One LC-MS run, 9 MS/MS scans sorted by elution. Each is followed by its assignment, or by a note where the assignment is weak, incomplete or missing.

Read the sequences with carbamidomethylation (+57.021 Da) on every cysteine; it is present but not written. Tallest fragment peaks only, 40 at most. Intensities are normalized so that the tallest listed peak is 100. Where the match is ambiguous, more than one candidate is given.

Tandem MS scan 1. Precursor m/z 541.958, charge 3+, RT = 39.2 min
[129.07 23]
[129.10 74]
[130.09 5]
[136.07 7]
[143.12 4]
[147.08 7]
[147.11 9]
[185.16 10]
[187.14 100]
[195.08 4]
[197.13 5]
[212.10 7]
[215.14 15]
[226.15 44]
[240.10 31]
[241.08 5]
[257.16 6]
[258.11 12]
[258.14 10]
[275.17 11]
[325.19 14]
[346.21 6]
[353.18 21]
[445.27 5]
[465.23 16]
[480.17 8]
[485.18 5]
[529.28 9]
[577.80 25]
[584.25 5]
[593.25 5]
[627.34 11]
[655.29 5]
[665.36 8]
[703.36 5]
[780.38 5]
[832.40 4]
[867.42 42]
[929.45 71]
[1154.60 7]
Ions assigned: -
ID: no confident match

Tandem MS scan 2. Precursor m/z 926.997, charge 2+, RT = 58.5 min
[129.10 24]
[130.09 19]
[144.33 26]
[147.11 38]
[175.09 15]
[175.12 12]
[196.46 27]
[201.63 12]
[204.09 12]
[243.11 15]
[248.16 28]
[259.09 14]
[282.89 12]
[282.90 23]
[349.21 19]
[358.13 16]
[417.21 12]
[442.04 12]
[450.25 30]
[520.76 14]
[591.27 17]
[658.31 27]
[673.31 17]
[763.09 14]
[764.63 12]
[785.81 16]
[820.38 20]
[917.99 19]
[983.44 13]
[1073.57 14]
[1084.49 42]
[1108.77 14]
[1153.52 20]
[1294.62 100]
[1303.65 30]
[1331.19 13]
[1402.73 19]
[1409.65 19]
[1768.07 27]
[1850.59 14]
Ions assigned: -
ID: no confident match

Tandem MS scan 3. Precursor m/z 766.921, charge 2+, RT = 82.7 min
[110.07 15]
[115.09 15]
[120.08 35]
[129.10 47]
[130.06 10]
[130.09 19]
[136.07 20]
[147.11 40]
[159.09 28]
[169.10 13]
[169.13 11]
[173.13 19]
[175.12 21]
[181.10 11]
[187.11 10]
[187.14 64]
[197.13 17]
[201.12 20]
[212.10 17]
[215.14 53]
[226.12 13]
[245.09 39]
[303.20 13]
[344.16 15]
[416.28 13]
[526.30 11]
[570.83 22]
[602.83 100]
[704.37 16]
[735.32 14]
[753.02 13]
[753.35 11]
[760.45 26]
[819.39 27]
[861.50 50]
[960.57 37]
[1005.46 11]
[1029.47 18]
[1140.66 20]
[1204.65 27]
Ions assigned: -
ID: no reliable match

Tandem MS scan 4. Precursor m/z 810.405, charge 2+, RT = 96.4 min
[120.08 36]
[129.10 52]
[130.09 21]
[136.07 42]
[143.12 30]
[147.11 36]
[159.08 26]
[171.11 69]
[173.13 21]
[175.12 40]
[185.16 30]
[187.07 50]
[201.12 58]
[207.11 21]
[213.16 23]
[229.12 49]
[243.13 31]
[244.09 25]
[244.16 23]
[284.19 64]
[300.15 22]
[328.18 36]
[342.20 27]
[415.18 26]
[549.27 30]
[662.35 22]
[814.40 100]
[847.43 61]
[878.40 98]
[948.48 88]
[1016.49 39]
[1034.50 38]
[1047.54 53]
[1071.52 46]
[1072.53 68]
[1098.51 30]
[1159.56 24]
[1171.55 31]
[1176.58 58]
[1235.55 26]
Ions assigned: -
ID: no peptide assigned

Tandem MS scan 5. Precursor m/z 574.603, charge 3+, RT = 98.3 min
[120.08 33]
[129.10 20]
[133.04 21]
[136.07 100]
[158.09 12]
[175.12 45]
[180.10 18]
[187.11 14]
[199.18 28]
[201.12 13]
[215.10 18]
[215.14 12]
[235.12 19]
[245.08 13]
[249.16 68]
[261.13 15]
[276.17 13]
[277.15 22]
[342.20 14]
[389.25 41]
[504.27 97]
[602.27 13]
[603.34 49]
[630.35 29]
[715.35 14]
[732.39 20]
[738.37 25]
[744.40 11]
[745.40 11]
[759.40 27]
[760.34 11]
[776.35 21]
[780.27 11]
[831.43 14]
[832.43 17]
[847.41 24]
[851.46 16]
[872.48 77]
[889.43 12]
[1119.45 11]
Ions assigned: -
ID: not identified

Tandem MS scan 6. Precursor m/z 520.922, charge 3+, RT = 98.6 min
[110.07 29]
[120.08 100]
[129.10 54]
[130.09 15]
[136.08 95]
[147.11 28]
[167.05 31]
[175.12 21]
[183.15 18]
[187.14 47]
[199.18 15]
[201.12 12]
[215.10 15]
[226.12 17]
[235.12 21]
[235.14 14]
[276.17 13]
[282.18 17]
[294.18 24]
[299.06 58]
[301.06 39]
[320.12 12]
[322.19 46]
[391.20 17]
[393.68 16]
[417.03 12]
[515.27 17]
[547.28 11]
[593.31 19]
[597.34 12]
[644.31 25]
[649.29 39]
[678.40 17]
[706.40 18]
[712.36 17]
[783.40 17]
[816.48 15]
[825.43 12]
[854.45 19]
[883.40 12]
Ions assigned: -
ID: none found
Seems to contain ions of: GGPRPQLPIEGPWR, charge 3, m/z 520.62; its peaks: y1 175.12, y4 515.27, b6 593.31, y5 644.31, b7 706.40, y7 854.45

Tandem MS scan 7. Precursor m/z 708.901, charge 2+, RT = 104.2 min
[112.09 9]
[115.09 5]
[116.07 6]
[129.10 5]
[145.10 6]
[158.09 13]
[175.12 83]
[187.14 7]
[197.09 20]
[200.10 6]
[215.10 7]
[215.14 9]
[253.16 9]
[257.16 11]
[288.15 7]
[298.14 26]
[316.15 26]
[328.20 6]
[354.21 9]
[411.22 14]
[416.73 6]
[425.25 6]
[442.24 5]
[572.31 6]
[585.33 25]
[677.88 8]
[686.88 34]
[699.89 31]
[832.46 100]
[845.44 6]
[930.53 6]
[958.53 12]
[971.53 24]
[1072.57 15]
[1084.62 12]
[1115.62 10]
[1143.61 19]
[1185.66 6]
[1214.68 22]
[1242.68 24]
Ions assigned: -
ID: unidentified

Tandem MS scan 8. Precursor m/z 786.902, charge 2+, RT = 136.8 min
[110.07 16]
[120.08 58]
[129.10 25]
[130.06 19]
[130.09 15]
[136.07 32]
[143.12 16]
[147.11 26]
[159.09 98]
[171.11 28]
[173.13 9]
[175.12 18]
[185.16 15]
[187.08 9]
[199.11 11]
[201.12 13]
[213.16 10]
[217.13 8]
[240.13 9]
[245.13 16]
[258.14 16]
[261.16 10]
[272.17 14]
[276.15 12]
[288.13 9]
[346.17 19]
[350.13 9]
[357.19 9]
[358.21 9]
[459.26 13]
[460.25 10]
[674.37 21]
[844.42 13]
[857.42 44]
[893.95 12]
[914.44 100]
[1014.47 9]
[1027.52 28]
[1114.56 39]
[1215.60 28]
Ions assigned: -
ID: no reliable match

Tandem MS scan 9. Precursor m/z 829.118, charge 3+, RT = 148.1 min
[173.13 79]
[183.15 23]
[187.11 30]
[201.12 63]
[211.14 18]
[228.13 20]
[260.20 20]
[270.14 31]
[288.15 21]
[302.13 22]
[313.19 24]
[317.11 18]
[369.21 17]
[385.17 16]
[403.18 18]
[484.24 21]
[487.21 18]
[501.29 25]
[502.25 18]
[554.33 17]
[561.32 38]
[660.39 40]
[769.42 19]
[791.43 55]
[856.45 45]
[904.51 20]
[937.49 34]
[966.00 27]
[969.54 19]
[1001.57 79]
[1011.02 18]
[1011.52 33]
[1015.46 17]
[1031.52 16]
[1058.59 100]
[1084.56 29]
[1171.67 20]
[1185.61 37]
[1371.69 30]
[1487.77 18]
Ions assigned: -
ID: unassigned

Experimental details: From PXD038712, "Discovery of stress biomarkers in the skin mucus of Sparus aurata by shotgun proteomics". The sample was taken from Sparus aurata. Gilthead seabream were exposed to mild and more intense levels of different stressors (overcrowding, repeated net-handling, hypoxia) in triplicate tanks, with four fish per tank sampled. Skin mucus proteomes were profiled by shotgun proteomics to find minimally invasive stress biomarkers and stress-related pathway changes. Enzyme used for proteolysis: trypsin. Instrument used: Q Exactive.